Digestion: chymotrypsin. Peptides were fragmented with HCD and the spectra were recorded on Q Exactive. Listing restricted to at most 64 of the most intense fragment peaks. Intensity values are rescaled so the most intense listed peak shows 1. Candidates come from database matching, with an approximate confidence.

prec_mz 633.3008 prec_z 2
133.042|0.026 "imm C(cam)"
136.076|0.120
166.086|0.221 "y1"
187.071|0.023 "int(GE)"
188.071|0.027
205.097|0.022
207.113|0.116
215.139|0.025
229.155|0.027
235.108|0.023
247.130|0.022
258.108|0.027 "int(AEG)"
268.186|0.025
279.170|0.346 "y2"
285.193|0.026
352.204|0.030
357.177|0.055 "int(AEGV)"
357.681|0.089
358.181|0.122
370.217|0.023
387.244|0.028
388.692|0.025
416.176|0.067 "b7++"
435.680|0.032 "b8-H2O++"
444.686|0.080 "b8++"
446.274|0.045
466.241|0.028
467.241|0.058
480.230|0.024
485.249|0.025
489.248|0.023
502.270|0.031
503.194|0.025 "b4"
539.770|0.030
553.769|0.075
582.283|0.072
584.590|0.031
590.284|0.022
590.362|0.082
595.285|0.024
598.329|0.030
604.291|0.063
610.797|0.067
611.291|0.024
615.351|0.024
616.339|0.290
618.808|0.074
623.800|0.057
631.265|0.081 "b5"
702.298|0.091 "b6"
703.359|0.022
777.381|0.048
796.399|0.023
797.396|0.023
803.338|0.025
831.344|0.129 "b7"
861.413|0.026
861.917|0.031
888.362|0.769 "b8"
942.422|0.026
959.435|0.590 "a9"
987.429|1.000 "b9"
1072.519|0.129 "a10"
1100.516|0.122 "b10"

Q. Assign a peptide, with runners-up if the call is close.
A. RGEC(cam)QAEGVLF (0.99)

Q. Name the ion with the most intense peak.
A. You are looking at b9 at m/z 987.429, which corresponds to the first 9 residues (RGECQAEGV), charge 1+.

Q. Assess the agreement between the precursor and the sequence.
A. From the calculated m/z, 633.3008, an error of 0.0 ppm follows.

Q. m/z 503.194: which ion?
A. Peak m/z 503.194 -> b4: the first 4 residues (RGEC), charge 1+.

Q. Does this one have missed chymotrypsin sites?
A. 1: after L10.